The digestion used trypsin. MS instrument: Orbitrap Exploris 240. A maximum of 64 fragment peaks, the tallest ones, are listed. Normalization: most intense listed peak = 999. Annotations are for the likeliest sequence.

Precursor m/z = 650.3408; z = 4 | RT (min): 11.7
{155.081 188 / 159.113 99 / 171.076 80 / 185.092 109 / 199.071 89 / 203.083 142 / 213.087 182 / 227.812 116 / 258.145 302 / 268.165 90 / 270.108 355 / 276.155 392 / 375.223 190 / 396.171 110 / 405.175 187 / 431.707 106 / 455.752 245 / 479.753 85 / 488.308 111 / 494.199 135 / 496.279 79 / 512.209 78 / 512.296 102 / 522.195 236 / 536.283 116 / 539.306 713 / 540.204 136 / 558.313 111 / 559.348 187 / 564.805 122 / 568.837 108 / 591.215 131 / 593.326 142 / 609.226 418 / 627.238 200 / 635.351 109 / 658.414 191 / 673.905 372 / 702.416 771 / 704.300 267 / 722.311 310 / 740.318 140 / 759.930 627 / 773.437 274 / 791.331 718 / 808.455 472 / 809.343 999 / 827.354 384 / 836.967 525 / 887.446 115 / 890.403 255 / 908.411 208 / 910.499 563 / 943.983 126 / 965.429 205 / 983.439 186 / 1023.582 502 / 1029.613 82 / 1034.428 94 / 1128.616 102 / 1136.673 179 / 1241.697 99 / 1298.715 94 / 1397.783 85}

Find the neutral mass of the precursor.
Neutral mass = 4 × (m/z − 1.00728) = 2597.334 Da.

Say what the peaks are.
int GP 155.08, int PD-28 185.09, b2-18 199.07, int PD 213.09, y2-18 258.15, int GPL 268.17, int GPD 270.11, y2 276.16, y3 375.22, b8-18^2 405.18, y8^2 455.75, y4 488.31, a5 512.21, y9^2 512.30, b5-18 522.20, y15^3 539.31, b5 540.20, y16^3 558.31, y5 559.35, y10^2 568.84, int PDGPLL 593.33, b6-18 609.23, b6 627.24, y6 658.41, y12^2 673.91, y13^2 702.42, b7-18 722.31, b7 740.32, y14^2 759.93, y7 773.44, y15^2 808.46, b8-18 809.34, b8 827.35, y16^2 836.97, b9-18 908.41, y8 910.50, b10-18 965.43, b10 983.44, y9 1023.58, y10 1136.67

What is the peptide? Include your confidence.
ESDAHSLSVGPDGPLLLHDVALVEK
ID confidence: high, 99%
Competing matches: -

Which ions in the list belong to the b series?
b5, b6, b7, b8 and b10.

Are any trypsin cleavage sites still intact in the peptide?
No, none.

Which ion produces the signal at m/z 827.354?
The annotation at m/z 827.354 is b8, which stands for the first 8 residues (ESDAHSLS), charge 1+.